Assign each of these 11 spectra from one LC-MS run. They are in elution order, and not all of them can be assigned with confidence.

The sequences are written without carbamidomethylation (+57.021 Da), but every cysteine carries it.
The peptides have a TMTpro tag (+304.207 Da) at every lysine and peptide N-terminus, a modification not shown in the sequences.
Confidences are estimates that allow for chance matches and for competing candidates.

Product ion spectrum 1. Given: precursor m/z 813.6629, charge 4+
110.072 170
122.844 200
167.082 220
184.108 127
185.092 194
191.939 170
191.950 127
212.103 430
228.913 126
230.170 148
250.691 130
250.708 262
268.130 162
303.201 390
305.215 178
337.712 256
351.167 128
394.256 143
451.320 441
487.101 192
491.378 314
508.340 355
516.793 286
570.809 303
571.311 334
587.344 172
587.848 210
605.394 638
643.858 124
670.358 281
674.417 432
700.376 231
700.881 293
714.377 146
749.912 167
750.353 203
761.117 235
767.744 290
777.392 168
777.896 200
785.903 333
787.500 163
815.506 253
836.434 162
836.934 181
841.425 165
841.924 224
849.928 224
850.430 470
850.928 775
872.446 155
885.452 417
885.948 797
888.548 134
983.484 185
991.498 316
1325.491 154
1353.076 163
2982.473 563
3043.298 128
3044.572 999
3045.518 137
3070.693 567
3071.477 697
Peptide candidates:
1. REHANIDAQSGSQAPNPSTTIS(+79.97)PGK	0.99
Formula: C121[13C]14H222N37[15N]4O49P | Observed mass: 3250.622 Da
Peak assignments: {"110.072": "imm(H)", "303.201": "y3²⁺", "305.215": "cleaved tag", "337.712": "y4-H3PO4²⁺", "394.256": "y5-H3PO4²⁺", "451.320": "y1", "508.340": "y2", "570.809": "b7²⁺", "571.311": "b7²⁺ 13C", "587.344": "y9-H3PO4²⁺", "587.848": "y9-H3PO4²⁺ 13C", "605.394": "y3", "670.358": "b9²⁺", "674.417": "y4-H3PO4", "777.392": "y12²⁺", "777.896": "y12²⁺ 13C", "785.903": "b12²⁺", "787.500": "y5-H3PO4", "841.425": "y13²⁺", "841.924": "y13²⁺ 13C", "849.928": "b13²⁺", "885.452": "b14²⁺", "885.948": "b14²⁺ 13C", "888.548": "y6-H3PO4"}

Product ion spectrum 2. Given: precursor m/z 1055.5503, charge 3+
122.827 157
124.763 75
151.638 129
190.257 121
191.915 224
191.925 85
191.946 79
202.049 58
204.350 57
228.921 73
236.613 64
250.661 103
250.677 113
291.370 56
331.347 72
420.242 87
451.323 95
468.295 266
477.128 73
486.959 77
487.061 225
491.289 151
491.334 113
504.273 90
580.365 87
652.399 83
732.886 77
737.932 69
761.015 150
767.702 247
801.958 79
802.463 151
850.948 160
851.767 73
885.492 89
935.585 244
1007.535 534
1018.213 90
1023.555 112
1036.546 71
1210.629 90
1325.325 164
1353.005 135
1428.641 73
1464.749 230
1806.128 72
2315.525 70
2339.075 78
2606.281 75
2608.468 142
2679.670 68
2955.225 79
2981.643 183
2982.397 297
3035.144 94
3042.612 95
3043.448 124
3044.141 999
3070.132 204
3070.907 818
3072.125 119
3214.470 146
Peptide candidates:
1. DKT(+79.97)PVQSQQPSATTPSGADEK	0.90
Formula: C113[13C]21H222N29[15N]6O49P | Observed mass: 3163.629 Da
Peak assignments: {"420.242": "b1", "451.323": "y1", "468.295": "b3-H3PO4²⁺", "504.273": "y7²⁺", "580.365": "y2", "732.886": "y12²⁺", "737.932": "b8-H3PO4²⁺", "801.958": "b9-H3PO4²⁺", "802.463": "b9-H3PO4²⁺ 13C", "850.948": "b9²⁺", "935.585": "b3-H3PO4", "1007.535": "y7", "1464.749": "y12"}

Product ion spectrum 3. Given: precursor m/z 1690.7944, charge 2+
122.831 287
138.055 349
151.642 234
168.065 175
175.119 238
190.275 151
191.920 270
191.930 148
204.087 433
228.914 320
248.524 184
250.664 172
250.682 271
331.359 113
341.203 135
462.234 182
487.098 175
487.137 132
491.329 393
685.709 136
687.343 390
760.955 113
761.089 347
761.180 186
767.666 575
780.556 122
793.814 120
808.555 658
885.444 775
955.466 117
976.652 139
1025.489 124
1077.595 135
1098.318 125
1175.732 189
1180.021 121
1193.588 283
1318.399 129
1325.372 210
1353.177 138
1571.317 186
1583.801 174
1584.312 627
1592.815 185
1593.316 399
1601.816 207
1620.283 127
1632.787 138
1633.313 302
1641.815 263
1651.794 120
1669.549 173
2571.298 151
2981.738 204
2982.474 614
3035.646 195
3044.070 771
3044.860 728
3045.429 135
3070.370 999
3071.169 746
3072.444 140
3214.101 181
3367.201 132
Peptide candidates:
1. AKPAAQSEEETATS(+79.97)PAAS(+79.97)PTPQSAER	0.45
2. AKPAAQS(+79.97)EEETATSPAAS(+79.97)PTPQSAER	0.20
3. AKPAAQSEEET(+79.97)ATSPAAS(+79.97)PTPQSAER	0.15
4. AKPAAQSEEETAT(+79.97)SPAAS(+79.97)PTPQSAER	0.05
These differ only in where the modification sits.
Observed mass: 3379.574 Da
Peak assignments for the leading candidate: {"175.119": "y1", "462.234": "y4", "687.343": "y6", "780.556": "a2", "808.555": "b2", "885.444": "y8", "976.652": "b4", "1175.732": "b6", "1193.588": "y12-H3PO4", "1641.815": "prec-H3PO4²⁺"}

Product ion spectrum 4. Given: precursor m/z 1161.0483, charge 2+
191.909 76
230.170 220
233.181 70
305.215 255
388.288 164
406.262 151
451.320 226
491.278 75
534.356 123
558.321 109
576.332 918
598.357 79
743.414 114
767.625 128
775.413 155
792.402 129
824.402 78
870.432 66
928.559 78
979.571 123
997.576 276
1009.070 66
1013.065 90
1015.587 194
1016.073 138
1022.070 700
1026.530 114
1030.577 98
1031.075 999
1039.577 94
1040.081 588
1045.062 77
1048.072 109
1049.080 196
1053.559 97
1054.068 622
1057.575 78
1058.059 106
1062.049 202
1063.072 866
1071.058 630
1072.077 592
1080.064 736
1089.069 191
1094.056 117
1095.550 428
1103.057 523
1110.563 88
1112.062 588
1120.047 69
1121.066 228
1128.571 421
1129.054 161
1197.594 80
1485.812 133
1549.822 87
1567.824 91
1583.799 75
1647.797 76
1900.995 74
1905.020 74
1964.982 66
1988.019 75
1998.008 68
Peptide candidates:
1. TST(+79.97)PVRS(+79.97)PGGSTMM(+15.99)K	0.85
Formula: C78[13C]14H161N21[15N]4O35P2S2 | Observed mass: 2320.082 Da
Peak assignments: {"305.215": "cleaved tag", "406.262": "b1", "451.320": "y1", "534.356": "y2-CH4SO", "576.332": "b3-H3PO4", "598.357": "y2", "775.413": "y12-H3PO4²⁺", "792.402": "y12-CH4SO²⁺", "824.402": "y12²⁺", "870.432": "b5", "928.559": "b6-H3PO4", "1026.530": "b6", "1095.550": "b7-H3PO4", "1110.563": "y8-H2O", "1112.062": "prec-H3PO4²⁺", "1128.571": "y8", "1129.054": "prec-CH4SO²⁺", "1197.594": "y9-H3PO4", "1549.822": "y12-H3PO4", "1583.799": "y12-CH4SO", "1647.797": "y12"}

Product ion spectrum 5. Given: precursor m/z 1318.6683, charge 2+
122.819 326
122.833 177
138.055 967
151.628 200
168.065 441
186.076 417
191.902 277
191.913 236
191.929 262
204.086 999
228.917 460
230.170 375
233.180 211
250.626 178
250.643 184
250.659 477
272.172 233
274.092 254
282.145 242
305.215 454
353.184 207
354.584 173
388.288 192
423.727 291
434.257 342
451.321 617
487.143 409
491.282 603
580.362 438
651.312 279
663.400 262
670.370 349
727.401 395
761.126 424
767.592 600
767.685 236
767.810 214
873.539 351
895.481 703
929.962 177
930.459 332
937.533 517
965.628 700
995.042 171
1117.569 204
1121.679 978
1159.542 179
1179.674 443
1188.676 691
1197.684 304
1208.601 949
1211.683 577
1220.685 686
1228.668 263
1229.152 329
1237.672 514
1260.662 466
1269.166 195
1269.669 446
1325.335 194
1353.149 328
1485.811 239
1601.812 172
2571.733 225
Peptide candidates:
1. EVKSS(+79.97)PSES(+79.97)PLM(+15.99)EK	0.65
2. EVKSSPS(+79.97)ES(+79.97)PLM(+15.99)EK	0.20
3. EVKS(+79.97)SPSES(+79.97)PLM(+15.99)EK	0.10
4. EVKSS(+79.97)PS(+79.97)ESPLM(+15.99)EK	0.05
These differ only in where the modification sits.
Observed mass: 2635.322 Da
Peak assignments for the leading candidate: {"305.215": "cleaved tag", "434.257": "b1", "451.321": "y1", "580.362": "y2", "663.400": "y3-CH4SO", "727.401": "y3", "873.539": "y5-CH4SO", "937.533": "y5", "965.628": "b3", "1121.679": "b5-H3PO4", "1269.669": "prec-H3PO4²⁺", "1601.812": "b9-H3PO4"}

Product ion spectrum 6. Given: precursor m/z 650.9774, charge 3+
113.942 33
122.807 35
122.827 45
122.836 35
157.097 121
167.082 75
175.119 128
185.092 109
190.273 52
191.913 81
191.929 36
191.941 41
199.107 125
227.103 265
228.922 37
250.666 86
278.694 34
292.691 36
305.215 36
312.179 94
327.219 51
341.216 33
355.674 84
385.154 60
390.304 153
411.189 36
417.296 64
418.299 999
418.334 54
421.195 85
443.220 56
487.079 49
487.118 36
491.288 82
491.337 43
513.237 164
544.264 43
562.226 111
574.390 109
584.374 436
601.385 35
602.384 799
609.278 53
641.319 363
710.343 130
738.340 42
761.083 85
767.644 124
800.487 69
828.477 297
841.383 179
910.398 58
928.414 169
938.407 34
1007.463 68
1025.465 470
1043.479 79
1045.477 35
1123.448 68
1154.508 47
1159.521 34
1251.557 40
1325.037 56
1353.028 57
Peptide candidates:
1. LPSPEPSMS(+79.97)PTMHR	0.99
Formula: C74[13C]7H133N20[15N]2O27PS2 | Observed mass: 1949.910 Da
Peak assignments: {"157.097": "int. PS-CO", "167.082": "int. PS-H2O", "175.119": "y1", "185.092": "int. PS", "199.107": "int. PT", "227.103": "int. PE", "305.215": "cleaved tag", "312.179": "y2", "355.674": "y6-H3PO4²⁺", "390.304": "a1", "411.189": "int. PSPE", "418.299": "b1", "421.195": "y7-H3PO4²⁺", "443.220": "y3", "513.237": "y9-H3PO4²⁺", "544.264": "y4", "562.226": "y9²⁺", "574.390": "a3", "584.374": "b3-H2O", "602.384": "b3", "641.319": "y5", "710.343": "y6-H3PO4", "800.487": "a5", "828.477": "b5", "841.383": "y7-H3PO4", "928.414": "y8-H3PO4", "1025.465": "y9-H3PO4", "1123.448": "y9", "1154.508": "y10-H3PO4", "1251.557": "y11-H3PO4"}

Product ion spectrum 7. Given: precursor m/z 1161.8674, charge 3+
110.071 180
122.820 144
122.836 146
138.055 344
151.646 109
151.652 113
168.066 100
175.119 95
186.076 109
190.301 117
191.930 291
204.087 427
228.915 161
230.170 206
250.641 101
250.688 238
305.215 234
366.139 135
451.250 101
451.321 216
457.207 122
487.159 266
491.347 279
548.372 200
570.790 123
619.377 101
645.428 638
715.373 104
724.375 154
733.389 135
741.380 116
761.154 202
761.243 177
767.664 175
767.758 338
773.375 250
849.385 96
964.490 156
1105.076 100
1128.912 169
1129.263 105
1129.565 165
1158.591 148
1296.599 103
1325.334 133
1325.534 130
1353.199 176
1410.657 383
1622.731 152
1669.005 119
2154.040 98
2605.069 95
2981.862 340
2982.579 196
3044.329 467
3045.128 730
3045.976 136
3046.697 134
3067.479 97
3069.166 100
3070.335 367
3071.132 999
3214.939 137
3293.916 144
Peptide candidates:
1. GGSLGCQTETDPDTQSPPYM(+15.99)GATS(+79.97)PPK	0.70
2. GGSLGCQTETDPDTQSPPY(+79.97)M(+15.99)GATSPPK	0.10
3. GGSLGCQTETDPDTQSPPYM(+15.99)GAT(+79.97)SPPK	0.05
These differ only in where the modification sits.
Observed mass: 3482.580 Da
Peak assignments for the leading candidate: {"305.215": "cleaved tag", "451.321": "y1", "548.372": "y2", "619.377": "b4", "645.428": "y3", "741.380": "y11-CH4SO²⁺", "773.375": "y11²⁺", "964.490": "b7", "1410.657": "b11", "1622.731": "b13"}

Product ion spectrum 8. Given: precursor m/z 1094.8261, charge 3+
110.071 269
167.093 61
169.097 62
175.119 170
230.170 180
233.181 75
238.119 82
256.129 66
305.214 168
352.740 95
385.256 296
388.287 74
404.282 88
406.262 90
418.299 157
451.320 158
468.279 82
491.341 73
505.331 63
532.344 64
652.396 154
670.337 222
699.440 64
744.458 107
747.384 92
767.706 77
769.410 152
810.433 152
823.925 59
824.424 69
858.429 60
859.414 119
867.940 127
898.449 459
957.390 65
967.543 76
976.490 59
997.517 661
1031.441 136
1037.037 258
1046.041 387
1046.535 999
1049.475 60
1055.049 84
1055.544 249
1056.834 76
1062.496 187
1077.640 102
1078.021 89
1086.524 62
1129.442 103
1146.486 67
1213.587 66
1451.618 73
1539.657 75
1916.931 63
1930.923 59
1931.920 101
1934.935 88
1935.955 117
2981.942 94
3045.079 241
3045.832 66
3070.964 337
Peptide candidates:
1. YSDVEVPASVTGHSFASDGDSGTCS(+79.97)PLR	0.70
2. YSDVEVPASVTGHSFASDGDS(+79.97)GTCSPLR	0.10
3. YSDVEVPASVTGHSFASDGDSGT(+79.97)CSPLR	0.05
These differ only in where the modification sits.
Observed mass: 3281.456 Da
Peak assignments for the leading candidate: {"110.071": "imm(H)", "175.119": "y1", "238.119": "int. PAS-H2O", "256.129": "int. PAS", "305.214": "cleaved tag", "385.256": "y3", "468.279": "b1", "670.337": "b3", "769.410": "b4", "823.925": "b13²⁺", "824.424": "b13²⁺ 13C", "858.429": "b14-H2O²⁺", "859.414": "y8-H3PO4", "898.449": "b5", "957.390": "y8", "976.490": "b16²⁺", "997.517": "b6", "1129.442": "y10", "1146.486": "y11-H3PO4", "1451.618": "y14-H3PO4"}

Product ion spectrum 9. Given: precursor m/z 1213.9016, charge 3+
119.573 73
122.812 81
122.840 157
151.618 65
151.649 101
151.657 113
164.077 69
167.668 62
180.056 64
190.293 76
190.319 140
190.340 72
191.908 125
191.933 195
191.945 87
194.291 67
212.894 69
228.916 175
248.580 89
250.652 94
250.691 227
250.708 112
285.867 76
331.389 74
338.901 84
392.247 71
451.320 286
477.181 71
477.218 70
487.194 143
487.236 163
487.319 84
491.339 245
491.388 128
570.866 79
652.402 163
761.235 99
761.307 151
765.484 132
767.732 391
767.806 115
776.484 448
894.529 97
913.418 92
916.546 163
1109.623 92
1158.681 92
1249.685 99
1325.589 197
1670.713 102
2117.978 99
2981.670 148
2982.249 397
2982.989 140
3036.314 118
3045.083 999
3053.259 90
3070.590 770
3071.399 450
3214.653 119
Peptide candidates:
1. SLFLEQSSAGQYTNSDEEDGYAS(+79.97)PEVK	0.85
Formula: C142[13C]14H238N33[15N]4O60P | Observed mass: 3638.683 Da
Peak assignments: {"392.247": "b1", "451.320": "y1", "487.319": "b2-H2O", "652.402": "b3", "765.484": "b4", "776.484": "y4", "894.529": "b5", "913.418": "y14-H3PO4²⁺", "916.546": "y6-H3PO4", "1109.623": "b7", "1249.685": "b9-H2O"}

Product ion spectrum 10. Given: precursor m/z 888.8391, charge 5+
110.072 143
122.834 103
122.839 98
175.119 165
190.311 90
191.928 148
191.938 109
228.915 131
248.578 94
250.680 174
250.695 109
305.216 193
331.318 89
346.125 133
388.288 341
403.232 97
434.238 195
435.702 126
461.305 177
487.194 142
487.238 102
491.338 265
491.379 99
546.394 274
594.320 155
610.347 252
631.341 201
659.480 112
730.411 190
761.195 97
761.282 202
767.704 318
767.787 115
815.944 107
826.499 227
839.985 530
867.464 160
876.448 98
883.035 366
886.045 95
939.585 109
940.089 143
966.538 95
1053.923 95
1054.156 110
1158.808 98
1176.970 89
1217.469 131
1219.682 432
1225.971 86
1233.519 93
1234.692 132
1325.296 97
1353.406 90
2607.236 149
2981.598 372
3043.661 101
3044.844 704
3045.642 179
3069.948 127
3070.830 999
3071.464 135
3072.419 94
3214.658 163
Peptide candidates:
1. GS(+79.97)YM(+15.99)EVEDNRS(+79.97)QVETEDLILKPGVVHVIDIDR	0.55
2. GS(+79.97)YM(+15.99)EVEDNRSQVET(+79.97)EDLILKPGVVHVIDIDR	0.25
These differ only in where the modification sits.
Observed mass: 4439.159 Da
Peak assignments for the leading candidate: {"110.072": "imm(H)", "175.119": "y1", "305.216": "cleaved tag", "346.125": "int. TED", "403.232": "y3", "434.238": "y7²⁺", "594.320": "b3-H3PO4", "610.347": "y11²⁺", "631.341": "y5", "659.480": "int. ILK", "730.411": "y6", "826.499": "y12²⁺", "867.464": "y7", "883.035": "y13²⁺", "939.585": "y14²⁺", "940.089": "y14²⁺ 13C", "966.538": "y8", "1219.682": "y11"}

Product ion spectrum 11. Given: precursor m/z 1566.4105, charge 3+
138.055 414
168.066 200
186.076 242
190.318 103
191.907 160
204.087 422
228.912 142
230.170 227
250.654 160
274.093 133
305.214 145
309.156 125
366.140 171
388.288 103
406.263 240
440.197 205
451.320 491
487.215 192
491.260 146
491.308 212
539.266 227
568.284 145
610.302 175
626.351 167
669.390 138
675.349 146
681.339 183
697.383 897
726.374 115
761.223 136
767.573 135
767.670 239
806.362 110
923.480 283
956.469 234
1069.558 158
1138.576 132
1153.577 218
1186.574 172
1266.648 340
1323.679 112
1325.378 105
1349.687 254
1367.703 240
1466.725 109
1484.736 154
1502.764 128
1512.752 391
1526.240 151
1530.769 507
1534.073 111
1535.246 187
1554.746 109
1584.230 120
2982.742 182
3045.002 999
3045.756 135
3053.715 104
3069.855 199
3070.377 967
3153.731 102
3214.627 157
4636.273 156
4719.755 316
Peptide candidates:
1. TYGAPETELTYPPNMVAAPLAEEEHVSSATS(+79.97)ITECDK	0.75
2. TYGAPETELTYPPNMVAAPLAEEEHVSS(+79.97)ATSITECDK	0.05
3. TYGAPETELTYPPNMVAAPLAEEEHVS(+79.97)SATSITECDK	0.05
These differ only in where the modification sits.
Observed mass: 4696.210 Da
Peak assignments for the leading candidate: {"305.214": "cleaved tag", "309.156": "int. PPN", "406.263": "b1", "440.197": "int. PPNM", "451.320": "y1", "539.266": "int. PPNMV", "610.302": "int. PPNMVA", "626.351": "b3", "669.390": "a4", "697.383": "b4", "726.374": "y3", "923.480": "b6", "956.469": "y5", "1069.558": "y6", "1138.576": "y7-H3PO4", "1153.577": "b8", "1266.648": "b9", "1349.687": "b10-H2O", "1367.703": "b10", "1484.736": "y11-H3PO4", "1502.764": "a11", "1512.752": "b11-H2O", "1530.769": "b11", "1535.246": "y26-H3PO4²⁺", "1584.230": "y26²⁺", "3070.377": "y25"}

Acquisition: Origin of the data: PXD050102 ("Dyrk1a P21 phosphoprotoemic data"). Material from Mus musculus was analysed. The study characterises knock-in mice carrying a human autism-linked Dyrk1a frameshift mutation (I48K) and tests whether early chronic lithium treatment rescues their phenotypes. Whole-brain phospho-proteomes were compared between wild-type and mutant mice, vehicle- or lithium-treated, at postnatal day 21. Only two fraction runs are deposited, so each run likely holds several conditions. Experimental condition: material: whole brain; time: postnatal day 21; extract: phosphopeptide immunoaffinity enrichment. Enzyme used for proteolysis: trypsin. Acquired on Orbitrap Fusion with HCD.